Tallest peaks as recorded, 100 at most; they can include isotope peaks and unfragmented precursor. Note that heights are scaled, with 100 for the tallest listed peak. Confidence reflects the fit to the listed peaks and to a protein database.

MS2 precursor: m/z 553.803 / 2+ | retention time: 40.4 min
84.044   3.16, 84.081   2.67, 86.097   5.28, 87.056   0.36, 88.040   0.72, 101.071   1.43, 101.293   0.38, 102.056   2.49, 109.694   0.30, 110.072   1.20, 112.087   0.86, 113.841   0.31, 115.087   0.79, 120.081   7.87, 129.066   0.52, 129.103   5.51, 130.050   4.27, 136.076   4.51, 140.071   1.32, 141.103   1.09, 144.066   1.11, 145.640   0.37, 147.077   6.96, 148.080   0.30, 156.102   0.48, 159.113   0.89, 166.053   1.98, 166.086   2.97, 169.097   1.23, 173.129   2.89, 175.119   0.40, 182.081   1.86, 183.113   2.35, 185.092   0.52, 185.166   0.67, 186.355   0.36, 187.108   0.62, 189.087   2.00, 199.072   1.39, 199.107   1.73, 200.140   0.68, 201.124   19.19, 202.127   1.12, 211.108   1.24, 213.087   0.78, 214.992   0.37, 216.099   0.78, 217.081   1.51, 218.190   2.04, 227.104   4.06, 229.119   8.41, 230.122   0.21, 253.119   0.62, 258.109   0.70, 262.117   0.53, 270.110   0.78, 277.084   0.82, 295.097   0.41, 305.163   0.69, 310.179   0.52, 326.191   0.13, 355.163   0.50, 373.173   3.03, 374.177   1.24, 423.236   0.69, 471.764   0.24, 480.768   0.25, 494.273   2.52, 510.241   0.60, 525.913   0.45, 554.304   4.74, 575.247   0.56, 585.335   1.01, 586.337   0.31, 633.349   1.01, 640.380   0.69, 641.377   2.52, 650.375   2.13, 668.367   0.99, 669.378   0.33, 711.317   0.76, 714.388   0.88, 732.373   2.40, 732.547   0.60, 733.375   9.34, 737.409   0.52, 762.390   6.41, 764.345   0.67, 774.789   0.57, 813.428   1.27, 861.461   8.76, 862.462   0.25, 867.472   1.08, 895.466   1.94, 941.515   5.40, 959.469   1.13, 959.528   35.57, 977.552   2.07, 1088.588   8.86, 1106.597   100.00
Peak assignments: 166.09 y(1), 423.24 y(3), 494.27 y(4), 650.38 y(5), 977.55 y(8), 229.12 b(2), 941.52 b(8), 305.16 y(2)-NH3, 633.35 y(5)-NH3, 762.39 y(6)-NH3, 861.46 y(7)-NH3, 480.77 y(8)-NH3++, 211.11 b(2)-H2O, 310.18 b(3)-H2O, 102.06 a(1), 201.12 a(2), 1106.60 precursor, 84.04 E-H2O immonium, 112.09 R-NH3 immonium, 120.08 F immonium, 202.13 a(2) iso1, 230.12 b(2) iso1, 862.46 y(7)-NH3 iso1
Best hit: EVVERATRF 0.99
Modifications: none
Molecular formula: C48H79N15O15
Matched intensity: 53%
Backbone bonds with an ion: 6 of 8
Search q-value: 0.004
Source protein: E3 ubiquitin-protein ligase HERC2 (HERC2, O95714)
Protein positions: 252-260
Order not shown by the fragments: V3-E4, T7-R8

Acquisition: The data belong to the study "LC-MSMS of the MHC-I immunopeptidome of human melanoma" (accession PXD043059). The sample is from Homo sapiens. Experimental condition: extract: MHC class I immunoprecipitated peptides. The peptides were analyzed without enzymatic digestion. Tandem mass spectra were obtained on orbitrap.